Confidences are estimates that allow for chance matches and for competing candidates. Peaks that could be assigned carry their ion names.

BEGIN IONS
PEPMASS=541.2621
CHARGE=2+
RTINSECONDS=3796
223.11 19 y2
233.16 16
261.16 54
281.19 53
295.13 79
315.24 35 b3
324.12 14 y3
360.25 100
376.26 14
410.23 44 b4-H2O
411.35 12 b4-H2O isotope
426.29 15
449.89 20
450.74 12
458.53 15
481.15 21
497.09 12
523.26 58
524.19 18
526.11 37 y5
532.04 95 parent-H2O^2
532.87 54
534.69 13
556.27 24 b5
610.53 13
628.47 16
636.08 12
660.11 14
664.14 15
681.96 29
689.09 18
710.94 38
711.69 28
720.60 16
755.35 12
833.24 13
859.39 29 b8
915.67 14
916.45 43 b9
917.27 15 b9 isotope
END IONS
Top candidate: QVSLQDSTGF
P(correct): 99%
Modified residues: none
Molecular formula: C46H72N12O18
Calculated mass: 1080.5088 Da
Bond coverage: 5 of 9
From protein: Chymotrypsinogen B (P00767)
Residues: 30-39
Organism: Bos taurus
Measured neutral mass: 1080.510 Da
Order not shown by the fragments: Q1-S3, L4-Q5, D6-S7

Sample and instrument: The specimen is from Homo sapiens. Sample conditions: method: Orbitrap Fusion Lumos, chymotrypsin digest, CID. The protein sample was treated with chymotrypsin for digestion. The data were collected using CID fragmentation. Expect fragment mass errors of up to 0.5 m/z.